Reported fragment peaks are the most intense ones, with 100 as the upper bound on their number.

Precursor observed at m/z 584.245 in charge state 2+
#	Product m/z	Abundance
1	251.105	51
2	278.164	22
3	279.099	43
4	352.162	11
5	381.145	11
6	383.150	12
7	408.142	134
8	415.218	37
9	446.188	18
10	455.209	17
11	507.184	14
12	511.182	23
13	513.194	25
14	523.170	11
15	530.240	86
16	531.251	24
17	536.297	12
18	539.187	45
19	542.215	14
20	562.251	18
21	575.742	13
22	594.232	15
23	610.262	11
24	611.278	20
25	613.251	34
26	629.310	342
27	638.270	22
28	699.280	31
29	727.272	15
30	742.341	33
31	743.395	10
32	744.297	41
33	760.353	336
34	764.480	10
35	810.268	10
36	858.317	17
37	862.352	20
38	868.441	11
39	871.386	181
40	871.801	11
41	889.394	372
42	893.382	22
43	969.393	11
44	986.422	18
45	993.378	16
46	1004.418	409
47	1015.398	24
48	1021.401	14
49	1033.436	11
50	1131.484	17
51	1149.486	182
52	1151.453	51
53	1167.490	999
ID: YDEMVDHMK (0.99)
Modified residues: none | Molecular formula: C49H74N12O17S2 | Calculated monoisotopic mass: 1166.4736 Da | Bonds covered: 6 of 8 | Precursor neutral mass: 1166.475 Da | Stretches of unproven order: H7-K9
Fragment ions: 415.22: y3 | 530.24: y4 | 629.31: y5 | 760.35: y6 | 889.39: y7 | 1004.42: y8 | 279.10: b2 | 408.14: b3 | 539.19: b4 | 742.34: y6-H2O | 871.39: y7-H2O | 986.42: y8-H2O | 251.11: a2 | 575.74: p-NH3^2 | 1167.49: p | 352.16: VDH internal

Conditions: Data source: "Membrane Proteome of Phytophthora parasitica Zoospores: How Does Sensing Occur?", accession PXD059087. The sample derives from Phytophthora nicotianae. Cleavage enzyme: trypsin. Run on timsTOF Pro.